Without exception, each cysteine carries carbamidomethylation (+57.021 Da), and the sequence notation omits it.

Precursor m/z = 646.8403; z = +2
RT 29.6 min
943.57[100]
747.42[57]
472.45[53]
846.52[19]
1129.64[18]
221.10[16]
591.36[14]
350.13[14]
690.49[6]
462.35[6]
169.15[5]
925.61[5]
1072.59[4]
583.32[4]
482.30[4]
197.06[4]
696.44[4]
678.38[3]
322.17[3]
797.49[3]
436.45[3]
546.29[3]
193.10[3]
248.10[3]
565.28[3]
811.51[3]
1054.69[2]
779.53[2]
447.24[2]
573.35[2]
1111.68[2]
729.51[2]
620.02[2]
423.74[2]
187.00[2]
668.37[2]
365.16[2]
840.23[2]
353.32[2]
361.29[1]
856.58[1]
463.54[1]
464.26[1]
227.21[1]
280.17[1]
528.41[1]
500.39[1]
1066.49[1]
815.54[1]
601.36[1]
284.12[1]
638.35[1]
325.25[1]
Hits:
1. YGEPVGVETLTK 99%
Modified residues: none | Precursor mass error: +0.0 ppm | Explained intensity: 84% | Backbone bonds with an ion: 10 of 11 | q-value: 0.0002 | Measured neutral mass: 1291.666 Da
Annotated peaks:
- 248.10: y2 +TK
- 361.29: y3 +L
- 462.35: y4 +T
- 591.36: y5 +E
- 690.49: y6 +V
- 747.42: y7 +G
- 846.52: y8 +V
- 943.57: y9 +P
- 472.45: y9(2+)
- 1072.59: y10 +E
- 1129.64: y11 +G
- 565.28: y11(2+)
- 221.10: b2 +YG
- 350.13: b3 +E
- 447.24: b4 +P
- 546.29: b5 +V
- 573.35: y5-H2O
- 925.61: y9-H2O
- 1054.69: y10-H2O
- 1111.68: y11-H2O
- 193.10: a2
- 322.17: a3
- 463.54: y4 13C

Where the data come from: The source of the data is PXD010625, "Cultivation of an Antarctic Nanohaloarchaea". The sample: run type: fraction series; organism: Candidatus Nanohaloarchaeum antarcticus with Halorubrum lacusprofundi (enrichment co-culture); material: cells (whole cell protein extract); extract: SDS-PAGE gel slice, in-gel trypsin digest; fraction: gel slice below 52 kDa. Protease: trypsin. The mass spectrometer was Orbitrap Fusion Lumos. Low-resolution MS/MS; allow 0.5 m/z on fragment masses.